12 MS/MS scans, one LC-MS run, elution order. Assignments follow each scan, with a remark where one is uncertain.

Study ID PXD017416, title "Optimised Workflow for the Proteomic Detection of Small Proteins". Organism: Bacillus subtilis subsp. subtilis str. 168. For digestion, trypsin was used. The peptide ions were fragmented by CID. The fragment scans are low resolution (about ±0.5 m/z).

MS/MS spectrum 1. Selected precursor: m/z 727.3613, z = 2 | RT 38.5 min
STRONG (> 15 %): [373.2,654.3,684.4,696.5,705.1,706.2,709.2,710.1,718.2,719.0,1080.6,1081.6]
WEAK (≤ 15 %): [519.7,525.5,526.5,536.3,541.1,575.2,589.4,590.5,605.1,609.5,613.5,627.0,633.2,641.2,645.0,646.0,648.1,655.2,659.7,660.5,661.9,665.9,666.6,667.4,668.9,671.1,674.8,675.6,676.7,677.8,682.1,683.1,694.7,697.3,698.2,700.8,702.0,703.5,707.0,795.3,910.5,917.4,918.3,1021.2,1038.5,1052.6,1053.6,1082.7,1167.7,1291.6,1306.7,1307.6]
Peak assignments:
| m/z | ion |
|---|---|
| 373.2 | y3 |
| 536.3 | y4 |
| 1038.5 | y8 |
| 1167.7 | y9 |
| 641.2 | y10²⁺ |
| 917.4 | b8 |
| 1080.6 | b9 |
| 1306.7 | b11 |
| 684.4 | b6-H2O |
| 1052.6 | a9 |
| 718.2 | parent-H2O²⁺ |
| 918.3 | b8 13C |
| 1081.6 | b9 13C |
| 1307.6 | b11 13C |
Putative peptide: TALEMRTNYPEK selected as M+1 (confidence 99%)
Backbone bonds with an ion: 6 of 11
From protein: Large ribosomal subunit protein uL13 (rplM, P70974)
Residues the ladder does not order: T1-A2, M5-N8, P10-E11

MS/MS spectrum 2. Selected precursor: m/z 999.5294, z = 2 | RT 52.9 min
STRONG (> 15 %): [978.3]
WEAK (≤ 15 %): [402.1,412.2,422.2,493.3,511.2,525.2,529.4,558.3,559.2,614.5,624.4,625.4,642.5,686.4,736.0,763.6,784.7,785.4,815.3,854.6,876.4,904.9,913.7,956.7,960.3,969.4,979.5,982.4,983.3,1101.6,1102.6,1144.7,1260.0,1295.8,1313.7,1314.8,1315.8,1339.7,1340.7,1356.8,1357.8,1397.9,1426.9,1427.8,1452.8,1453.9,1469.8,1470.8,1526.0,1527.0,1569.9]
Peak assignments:
| m/z | ion |
|---|---|
| 558.3 | y5 |
| 686.4 | y6 |
| 1144.7 | y10 |
| 1356.8 | y12 |
| 1469.8 | y13 |
| 529.4 | b6 |
| 642.5 | b7 |
| 854.6 | b9 |
| 969.4 | y8-NH3 |
| 1339.7 | y12-NH3 |
| 1452.8 | y13-NH3 |
| 412.2 | b5-H2O |
| 511.2 | b6-H2O |
| 624.4 | b7-H2O |
| 559.2 | y5 13C |
| 625.4 | b7-H2O 13C |
| 1340.7 | y12-NH3 13C |
| 1357.8 | y12 13C |
| 1453.9 | y13-NH3 13C |
| 1470.8 | y13 13C |
Putative peptide: TASGIVLPDSAK[Carbamyl]EKPQEGK (confidence 85%)
Precursor mass error: +0.7 ppm
Backbone bonds with an ion: 5 of 18
From protein: Co-chaperonin GroES (groES, P28599)
Residues the ladder does not order: T1-V6, P8-D9, S10-E13, P15-K19

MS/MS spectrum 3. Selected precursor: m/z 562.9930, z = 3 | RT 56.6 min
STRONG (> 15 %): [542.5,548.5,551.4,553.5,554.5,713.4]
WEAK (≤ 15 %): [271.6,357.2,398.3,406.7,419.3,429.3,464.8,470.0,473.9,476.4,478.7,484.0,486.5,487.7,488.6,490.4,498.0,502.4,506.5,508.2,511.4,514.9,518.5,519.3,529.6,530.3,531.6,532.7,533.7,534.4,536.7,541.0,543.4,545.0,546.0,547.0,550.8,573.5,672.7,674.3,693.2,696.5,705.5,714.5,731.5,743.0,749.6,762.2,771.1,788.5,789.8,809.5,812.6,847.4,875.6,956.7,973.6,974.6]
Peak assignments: -
Putative peptide: unknown

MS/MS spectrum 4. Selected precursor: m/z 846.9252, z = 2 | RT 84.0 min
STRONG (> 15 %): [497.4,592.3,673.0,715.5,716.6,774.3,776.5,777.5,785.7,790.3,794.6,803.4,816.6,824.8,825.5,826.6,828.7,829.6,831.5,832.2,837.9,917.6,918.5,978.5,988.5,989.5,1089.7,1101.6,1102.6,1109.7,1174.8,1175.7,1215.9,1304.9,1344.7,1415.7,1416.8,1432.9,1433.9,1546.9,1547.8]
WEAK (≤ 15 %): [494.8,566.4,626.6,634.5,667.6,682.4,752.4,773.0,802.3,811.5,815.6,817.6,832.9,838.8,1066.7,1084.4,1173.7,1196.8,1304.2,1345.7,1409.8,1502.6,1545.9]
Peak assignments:
| m/z | ion |
|---|---|
| 592.3 | y5 |
| 776.5 | y7 |
| 978.5 | y9 |
| 497.4 | b4 |
| 715.5 | b6 |
| 917.6 | b8 |
| 988.5 | b9 |
| 494.8 | b9²⁺ |
| 1101.6 | b10 |
| 1344.7 | b12 |
| 673.0 | b12²⁺ |
| 1415.7 | b13 |
| 1546.9 | b14 |
| 566.4 | b5-H2O |
| 837.9 | parent-H2O²⁺ |
| 716.6 | b6 13C |
| 777.5 | y7 13C |
| 918.5 | b8 13C |
| 989.5 | b9 13C |
| 1102.6 | b10 13C |
| 1345.7 | b12 13C |
| 1416.8 | b13 13C |
| 1547.8 | b14 13C |
Putative peptide: [Carbamidomethyl]-ARVISMSDAINEAMK (confidence 25%)

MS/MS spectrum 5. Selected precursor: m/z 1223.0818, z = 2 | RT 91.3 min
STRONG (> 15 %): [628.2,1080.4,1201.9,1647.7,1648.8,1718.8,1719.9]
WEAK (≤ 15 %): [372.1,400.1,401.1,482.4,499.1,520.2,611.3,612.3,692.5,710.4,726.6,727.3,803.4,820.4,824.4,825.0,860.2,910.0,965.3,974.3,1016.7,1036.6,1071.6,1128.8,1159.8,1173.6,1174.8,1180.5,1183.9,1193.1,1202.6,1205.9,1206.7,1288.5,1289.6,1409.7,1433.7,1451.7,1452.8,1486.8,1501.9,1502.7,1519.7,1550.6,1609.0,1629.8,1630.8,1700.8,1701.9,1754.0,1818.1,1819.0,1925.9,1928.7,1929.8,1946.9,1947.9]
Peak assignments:
| m/z | ion |
|---|---|
| 520.2 | y5 |
| 692.5 | y7 |
| 820.4 | y8 |
| 1036.6 | y10 |
| 1173.6 | y11 |
| 1288.5 | y12 |
| 1451.7 | y13 |
| 726.6 | y13²⁺ |
| 1550.6 | y14 |
| 1647.7 | y15 |
| 824.4 | y15²⁺ |
| 1718.8 | y16 |
| 860.2 | y16²⁺ |
| 1946.9 | y18 |
| 1080.4 | y20²⁺ |
| 400.1 | b4 |
| 499.1 | b5 |
| 628.2 | b6 |
| 727.3 | b7 |
| 1409.7 | b13 |
| 1754.0 | b16 |
| 1925.9 | b18 |
| 803.4 | y8-NH3 |
| 1433.7 | y13-H2O |
| 1629.8 | y15-H2O |
| 1700.8 | y16-H2O |
| 1701.9 | y16-NH3 |
| 1929.8 | y18-NH3 |
| 611.3 | b6-NH3 |
| 710.4 | b7-NH3 |
| 372.1 | a4 |
| 965.3 | y18-H2O²⁺ or y18-NH3²⁺ |
| 401.1 | b4 13C |
| 612.3 | b6-NH3 13C |
| 1289.6 | y12 13C |
| 1452.8 | y13 13C |
| 1648.8 | y15 13C |
| 1719.9 | y16 13C |
| 1947.9 | y18 13C |
Putative peptide: [Carbamyl]-GADLVEVAPVYDHSEQTANTASK (confidence 85%)
Precursor mass error: +1.4 ppm
Backbone bonds with an ion: 14 of 22
From protein: Agmatinase (speB, P70999)
Residues the ladder does not order: G1-D3, S14-E15, T17-A18, N19-K23

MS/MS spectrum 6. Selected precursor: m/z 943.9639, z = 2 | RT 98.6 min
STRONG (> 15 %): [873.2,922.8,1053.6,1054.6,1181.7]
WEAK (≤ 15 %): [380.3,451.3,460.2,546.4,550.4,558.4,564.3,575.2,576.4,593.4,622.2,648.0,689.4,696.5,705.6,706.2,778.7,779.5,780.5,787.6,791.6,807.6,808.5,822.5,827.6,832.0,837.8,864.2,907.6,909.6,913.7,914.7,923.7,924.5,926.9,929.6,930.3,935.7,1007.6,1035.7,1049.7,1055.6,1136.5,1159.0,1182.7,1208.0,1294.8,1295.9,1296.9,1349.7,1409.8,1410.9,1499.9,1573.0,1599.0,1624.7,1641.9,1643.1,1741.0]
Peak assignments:
| m/z | ion |
|---|---|
| 696.5 | y6 |
| 827.6 | y7 |
| 1053.6 | y9 |
| 1181.7 | y10 |
| 1294.8 | y11 |
| 648.0 | y11²⁺ |
| 1409.8 | y12 |
| 705.6 | y12²⁺ |
| 1573.0 | y13 |
| 873.2 | y15²⁺ |
| 593.4 | b5 |
| 1349.7 | b12 |
| 1641.9 | b14 |
| 1741.0 | b15 |
| 1035.7 | y9-H2O |
| 460.2 | b4-H2O |
| 689.4 | b6-NH3 |
| 913.7 | b8-H2O |
| 1054.6 | y9 13C |
| 1182.7 | y10 13C |
| 1295.9 | y11 13C |
| 1410.9 | y12 13C |
| 1643.1 | b14 13C |
Putative peptide: [Carbamyl]-VATYDLKPEMSAYEVK (confidence 85%)
Precursor mass error: +0.0 ppm
Backbone bonds with an ion: 11 of 15
From protein: 2,3-bisphosphoglycerate-independent phosphoglycerate mutase (gpmI, P39773)
Residues the ladder does not order: A2-T3, P8-E9, S11-A12, Y13-E14

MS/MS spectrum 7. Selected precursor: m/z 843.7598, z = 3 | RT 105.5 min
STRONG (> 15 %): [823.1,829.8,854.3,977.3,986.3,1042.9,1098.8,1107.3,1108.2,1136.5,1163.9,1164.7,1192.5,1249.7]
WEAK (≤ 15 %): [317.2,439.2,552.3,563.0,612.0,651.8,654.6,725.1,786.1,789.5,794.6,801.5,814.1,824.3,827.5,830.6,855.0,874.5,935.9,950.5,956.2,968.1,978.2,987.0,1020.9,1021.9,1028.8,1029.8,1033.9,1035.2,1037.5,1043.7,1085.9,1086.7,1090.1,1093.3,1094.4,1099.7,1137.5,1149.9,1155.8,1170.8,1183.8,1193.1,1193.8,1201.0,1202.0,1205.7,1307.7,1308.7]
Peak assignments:
| m/z | ion |
|---|---|
| 317.2 | y3 |
| 1307.7 | y11 |
| 654.6 | y11²⁺ |
| 612.0 | b9²⁺ |
| 725.1 | b11²⁺ |
| 789.5 | b12²⁺ |
| 854.3 | b13²⁺ |
| 935.9 | b14²⁺ |
| 986.3 | b15²⁺ |
| 1042.9 | b16²⁺ |
| 1107.3 | b17²⁺ |
| 1163.9 | b18²⁺ |
| 1205.7 | b9-NH3 |
| 1308.7 | y11 13C |
Putative peptide: [Carbamyl]-LYRSFRQEVPEEEYTIELGK (confidence 70%)

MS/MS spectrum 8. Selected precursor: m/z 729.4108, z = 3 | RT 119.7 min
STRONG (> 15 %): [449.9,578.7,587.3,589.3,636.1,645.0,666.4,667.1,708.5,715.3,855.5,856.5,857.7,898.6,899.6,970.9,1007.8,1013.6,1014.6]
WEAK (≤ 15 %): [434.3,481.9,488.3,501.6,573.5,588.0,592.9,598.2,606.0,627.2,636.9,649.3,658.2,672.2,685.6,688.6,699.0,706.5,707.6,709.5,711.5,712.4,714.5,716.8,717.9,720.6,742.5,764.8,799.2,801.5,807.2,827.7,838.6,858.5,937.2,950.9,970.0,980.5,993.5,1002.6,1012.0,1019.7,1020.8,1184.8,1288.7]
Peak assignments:
| m/z | ion |
|---|---|
| 488.3 | y4 |
| 589.3 | y5 |
| 801.5 | y7 |
| 898.6 | y8 |
| 449.9 | y8²⁺ |
| 1013.6 | y9 |
| 1184.8 | y10 |
| 592.9 | y10²⁺ |
| 666.4 | y11²⁺ |
| 598.2 | b5 |
| 855.5 | b8 |
| 1002.6 | b9 |
| 587.3 | b10²⁺ |
| 1288.7 | b11 |
| 645.0 | b11²⁺ |
| 636.1 | b11-H2O²⁺ |
| 501.6 | y13³⁺ or b9²⁺ |
| 1020.8 | b18²⁺ or y18-H2O²⁺ |
| 856.5 | b8 13C |
| 899.6 | y8 13C |
| 1014.6 | y9 13C |
Putative peptide: QRLAESGIFK[Carbamyl]DPIVTDILK (confidence 90%)
Precursor mass error: -0.0 ppm
Backbone bonds with an ion: 8 of 18
From protein: Peptide methionine sulfoxide reductase MsrA (msrA, P54154)
Residues the ladder does not order: Q1-E5, S6-I8, I13-V14, D16-K19

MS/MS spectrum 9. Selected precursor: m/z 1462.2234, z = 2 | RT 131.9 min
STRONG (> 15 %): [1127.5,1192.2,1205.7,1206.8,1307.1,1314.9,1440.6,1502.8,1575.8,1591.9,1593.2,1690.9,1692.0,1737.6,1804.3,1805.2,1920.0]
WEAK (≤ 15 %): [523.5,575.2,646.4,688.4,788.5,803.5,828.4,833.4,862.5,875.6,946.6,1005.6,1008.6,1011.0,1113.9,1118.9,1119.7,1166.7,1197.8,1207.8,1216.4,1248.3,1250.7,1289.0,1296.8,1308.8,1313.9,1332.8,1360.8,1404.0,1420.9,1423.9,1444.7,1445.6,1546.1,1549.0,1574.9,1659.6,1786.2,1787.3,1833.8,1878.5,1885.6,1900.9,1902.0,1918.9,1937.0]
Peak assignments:
| m/z | ion |
|---|---|
| 862.5 | y7 |
| 1205.7 | y10 |
| 1420.9 | y12 |
| 1591.9 | y14 |
| 1690.9 | y15 |
| 1804.3 | y16 |
| 1127.5 | y20²⁺ |
| 1119.7 | b9 |
| 1502.8 | b13 |
| 1296.8 | b22²⁺ |
| 1404.0 | y12-NH3 |
| 1574.9 | y14-NH3 |
| 1786.2 | y16-H2O |
| 1900.9 | y17-H2O |
| 523.5 | b4-H2O |
| 1360.8 | a12 |
| 1307.1 | y23²⁺ or y11 |
| 1206.8 | y10 13C |
| 1692.0 | y15 13C |
| 1805.2 | y16 13C |
| 1902.0 | y17-H2O 13C |
Putative peptide: FYTEEGNYDIVGNNTPVFFIRDAIK selected as M+1 (confidence 80%)

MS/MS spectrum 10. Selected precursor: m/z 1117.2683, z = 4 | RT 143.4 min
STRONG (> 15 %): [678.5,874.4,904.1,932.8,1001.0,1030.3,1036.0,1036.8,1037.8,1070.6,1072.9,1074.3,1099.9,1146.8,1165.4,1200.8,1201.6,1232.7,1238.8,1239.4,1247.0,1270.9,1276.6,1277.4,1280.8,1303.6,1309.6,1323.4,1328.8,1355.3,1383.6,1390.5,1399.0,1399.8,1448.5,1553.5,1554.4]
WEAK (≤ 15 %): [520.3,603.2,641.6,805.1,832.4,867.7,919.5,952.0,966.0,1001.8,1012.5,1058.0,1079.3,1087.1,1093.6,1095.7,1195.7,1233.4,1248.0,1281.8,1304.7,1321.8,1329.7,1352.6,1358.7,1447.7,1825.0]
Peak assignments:
| m/z | ion |
|---|---|
| 678.5 | y5 |
| 1280.8 | y11 |
| 952.0 | y17²⁺ |
| 1001.0 | y18²⁺ |
| 1058.0 | y19²⁺ |
| 1165.4 | y21²⁺ |
| 1247.0 | y22²⁺ |
| 1355.3 | y24²⁺ |
| 904.1 | y24³⁺ |
| 1399.0 | y25²⁺ |
| 1448.5 | y26²⁺ |
| 966.0 | y26³⁺ |
| 1553.5 | y28²⁺ |
| 1036.0 | y28³⁺ |
| 1200.8 | y32³⁺ |
| 1276.6 | y34³⁺ |
| 1328.8 | y36³⁺ |
| 1030.3 | b9 |
| 1232.7 | b11 |
| 1012.5 | b9-H2O |
| 1281.8 | y11 13C |
Putative peptide: TSMYGVLDYSDEPLVSTDYNTN[Deamidated]PHSAVIDGLTTMVMEDRK (confidence 30%); TSMYGVLDYSDEPLVSTDYN[Deamidated]TNPHSAVIDGLTTMVMEDRK (confidence 10%)
The doubt is over which residue is modified.

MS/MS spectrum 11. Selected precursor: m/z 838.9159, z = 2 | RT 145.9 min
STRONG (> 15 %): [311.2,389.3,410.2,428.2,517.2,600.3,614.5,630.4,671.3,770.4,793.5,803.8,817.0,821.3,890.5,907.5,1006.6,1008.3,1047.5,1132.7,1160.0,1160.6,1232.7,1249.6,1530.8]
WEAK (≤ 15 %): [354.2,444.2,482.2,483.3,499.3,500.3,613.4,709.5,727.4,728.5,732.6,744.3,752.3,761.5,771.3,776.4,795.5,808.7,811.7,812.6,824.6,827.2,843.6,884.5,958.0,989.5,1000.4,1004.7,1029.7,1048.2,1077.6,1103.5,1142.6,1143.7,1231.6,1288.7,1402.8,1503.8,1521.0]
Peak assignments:
| m/z | ion |
|---|---|
| 389.3 | y3 |
| 517.2 | y4 |
| 630.4 | y5 |
| 793.5 | y6 |
| 907.5 | y7 |
| 1006.6 | y8 |
| 1077.6 | y9 |
| 1249.6 | y11 |
| 428.2 | b4 |
| 600.3 | b6 |
| 671.3 | b7 |
| 770.4 | b8 |
| 884.5 | b9 |
| 1047.5 | b10 |
| 1160.6 | b11 |
| 1288.7 | b12 |
| 1402.8 | b13 |
| 1530.8 | b14 |
| 499.3 | y4-H2O |
| 613.4 | y5-NH3 |
| 776.4 | y6-NH3 |
| 890.5 | y7-NH3 |
| 989.5 | y8-NH3 |
| 1231.6 | y11-H2O |
| 311.2 | b3-H2O |
| 410.2 | b4-H2O |
| 1029.7 | b10-H2O |
| 1142.6 | b11-H2O |
| 1143.7 | b11-NH3 |
| 771.3 | b8 13C |
Putative peptide: [Carbamyl]-IATVGDAVNYIQNQQ (confidence 85%)
Precursor mass error: +0.4 ppm
Backbone bonds with an ion: 10 of 14
From protein: Acyl carrier protein (acpA, P80643)
Residues the ladder does not order: I1-V4, G5-D6

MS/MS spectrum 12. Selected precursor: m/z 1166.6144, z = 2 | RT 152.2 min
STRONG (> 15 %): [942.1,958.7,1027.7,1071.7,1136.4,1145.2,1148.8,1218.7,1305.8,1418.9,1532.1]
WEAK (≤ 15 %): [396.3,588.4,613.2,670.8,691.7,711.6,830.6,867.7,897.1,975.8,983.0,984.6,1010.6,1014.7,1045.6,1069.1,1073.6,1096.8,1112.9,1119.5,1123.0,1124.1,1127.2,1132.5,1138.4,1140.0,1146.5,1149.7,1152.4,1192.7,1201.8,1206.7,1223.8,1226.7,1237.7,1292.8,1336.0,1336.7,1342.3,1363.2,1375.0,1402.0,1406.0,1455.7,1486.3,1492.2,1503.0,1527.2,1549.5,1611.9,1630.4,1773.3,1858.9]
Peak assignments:
| m/z | ion |
|---|---|
| 830.6 | y7 |
| 958.7 | y8 |
| 1071.7 | y9 |
| 1218.7 | y10 |
| 1305.8 | y11 |
| 1418.9 | y12 |
| 1532.1 | y13 |
| 1027.7 | b9 |
| 1375.0 | b12 |
| 1503.0 | b13 |
| 1858.9 | b16 |
| 1201.8 | y10-NH3 |
| 1402.0 | y12-NH3 |
| 1010.6 | b9-NH3 |
| 1096.8 | b10-H2O |
Putative peptide: [Carbamyl]-GSEEVQKLISFLQNELNVNK (confidence 30%); GSEEVQK[Carbamyl]LISFLQNELNVNK (confidence 10%)
The doubt is over which residue is modified.